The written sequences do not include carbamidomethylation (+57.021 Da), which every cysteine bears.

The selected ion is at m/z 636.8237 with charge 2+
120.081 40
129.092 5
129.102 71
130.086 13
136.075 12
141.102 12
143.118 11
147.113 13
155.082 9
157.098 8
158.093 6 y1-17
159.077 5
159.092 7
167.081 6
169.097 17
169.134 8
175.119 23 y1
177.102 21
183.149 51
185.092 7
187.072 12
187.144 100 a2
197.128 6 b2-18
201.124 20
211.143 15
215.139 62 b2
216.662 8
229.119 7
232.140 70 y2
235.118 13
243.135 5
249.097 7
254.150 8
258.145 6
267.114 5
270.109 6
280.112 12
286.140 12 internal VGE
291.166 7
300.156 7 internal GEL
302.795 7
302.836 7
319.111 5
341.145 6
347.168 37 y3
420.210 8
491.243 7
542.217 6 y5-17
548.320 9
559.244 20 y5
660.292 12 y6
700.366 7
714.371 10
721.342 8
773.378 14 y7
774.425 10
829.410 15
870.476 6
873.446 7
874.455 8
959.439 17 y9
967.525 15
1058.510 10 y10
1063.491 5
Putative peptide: TLVGELTPDN[Deamidated]GR (prob. 0.99)
Mods: deamidation on N10
Monoisotopic mass: 1271.6357 Da
Precursor error: -2.3 ppm
Bonds covered: 8 of 11
From protein: Probable ATP-binding protein YbiT (PMI1257, B4ETY7)
Location: 365-376
Species: Proteus mirabilis
Observed mass: 1271.633 Da
Order not fixed by the main ion series: T1-L2, G4-E5, P8-D9

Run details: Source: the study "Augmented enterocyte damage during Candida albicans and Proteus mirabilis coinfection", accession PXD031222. Species in the dataset: Candida albicans and Proteus mirabilis HI4320. Experimental condition: strain: HI4320; medium: KBM cell culture medium; treatment: none (unconditioned medium); time: 5 h. Digestion: trypsin. The peptides were measured on Q Exactive HF.